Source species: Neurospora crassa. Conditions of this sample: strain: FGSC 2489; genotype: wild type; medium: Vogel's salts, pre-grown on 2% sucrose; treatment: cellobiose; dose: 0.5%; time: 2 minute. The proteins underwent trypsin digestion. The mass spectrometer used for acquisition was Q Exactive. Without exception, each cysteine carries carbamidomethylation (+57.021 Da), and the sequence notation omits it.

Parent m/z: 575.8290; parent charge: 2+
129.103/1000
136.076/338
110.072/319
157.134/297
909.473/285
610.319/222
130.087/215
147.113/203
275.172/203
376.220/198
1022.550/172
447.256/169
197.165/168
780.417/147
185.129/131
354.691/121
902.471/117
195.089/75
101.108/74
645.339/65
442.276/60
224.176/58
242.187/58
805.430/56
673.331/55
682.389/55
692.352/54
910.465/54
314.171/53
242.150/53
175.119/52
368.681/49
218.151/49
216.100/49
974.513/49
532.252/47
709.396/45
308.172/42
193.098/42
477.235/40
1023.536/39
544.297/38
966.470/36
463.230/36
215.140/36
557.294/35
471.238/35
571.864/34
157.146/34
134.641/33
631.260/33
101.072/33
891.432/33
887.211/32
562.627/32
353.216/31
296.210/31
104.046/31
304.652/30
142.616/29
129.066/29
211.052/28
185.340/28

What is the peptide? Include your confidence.
1) KLEAVYATGAK	0.99

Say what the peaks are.
- y_1, 147.113
- y_2, 218.151
- y_3, 275.172
- y_4, 376.220
- y_5, 447.256
- y_6, 610.319
- y_7, 709.396
- y_8, 780.417
- y_9, 909.473
- y_10, 1022.550
- b_2, 242.187
- y_1-H2O, 129.103
- y_1-NH3, 130.087
- y_7-NH3, 692.352
- b_2-H2O, 224.176
- b_3-H2O, 353.216
- a_1, 101.108
- int(GA-CO), 101.072
- int(GA), 129.066
- int(LEA), 314.171
- imm Y, 136.076

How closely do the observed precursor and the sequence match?
From the calculated m/z, 575.8270, an error of +3.5 ppm follows.

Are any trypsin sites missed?
1, C-terminal to K1.

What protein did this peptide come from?
T-complex protein 1 subunit eta (NCU09700, Q7S2S6), residues 279 to 289.